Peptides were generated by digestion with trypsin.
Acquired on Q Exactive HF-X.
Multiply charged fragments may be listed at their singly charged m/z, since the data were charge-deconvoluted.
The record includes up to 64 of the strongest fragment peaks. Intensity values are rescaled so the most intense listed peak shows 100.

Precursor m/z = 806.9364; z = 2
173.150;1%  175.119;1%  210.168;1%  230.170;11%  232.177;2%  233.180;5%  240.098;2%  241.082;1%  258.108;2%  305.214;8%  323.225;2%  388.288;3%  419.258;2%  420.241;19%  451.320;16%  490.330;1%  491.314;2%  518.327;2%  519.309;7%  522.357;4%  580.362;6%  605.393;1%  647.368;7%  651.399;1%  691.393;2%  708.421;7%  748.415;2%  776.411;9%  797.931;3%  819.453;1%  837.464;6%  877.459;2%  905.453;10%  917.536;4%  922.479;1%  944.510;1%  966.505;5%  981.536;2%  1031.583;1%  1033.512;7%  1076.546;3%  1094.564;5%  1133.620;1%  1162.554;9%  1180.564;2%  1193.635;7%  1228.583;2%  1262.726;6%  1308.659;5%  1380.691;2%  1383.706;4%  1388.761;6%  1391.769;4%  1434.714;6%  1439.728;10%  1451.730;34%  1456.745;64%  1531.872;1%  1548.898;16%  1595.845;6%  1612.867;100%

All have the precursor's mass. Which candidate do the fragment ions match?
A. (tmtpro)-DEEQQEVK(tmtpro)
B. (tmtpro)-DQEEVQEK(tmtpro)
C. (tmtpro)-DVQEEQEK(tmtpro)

C, sequence (tmtpro)-DVQEEQEK(tmtpro). Matched b and y ion counts: 4 for A, 8 for B and 14 for C.

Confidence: high, 99%
Fragment assignments: 1612.867 -> parent, 420.241 -> b1, 451.320 -> y1, 905.453 -> b5, 1162.554 -> b7, 776.411 -> b4, 305.214 -> cleaved tag, 647.368 -> b3, 1033.512 -> b6, 1193.635 -> y7, 519.309 -> b2, 708.421 -> y3, 837.464 -> y4, 580.362 -> y2, 966.505 -> y5, 1094.564 -> y6, 1076.546 -> y6-H2O, 797.931 -> parent-H2O²⁺, 691.393 -> y3-NH3, 491.314 -> a2, 748.415 -> a4, 877.459 -> a5, 819.453 -> y4-H2O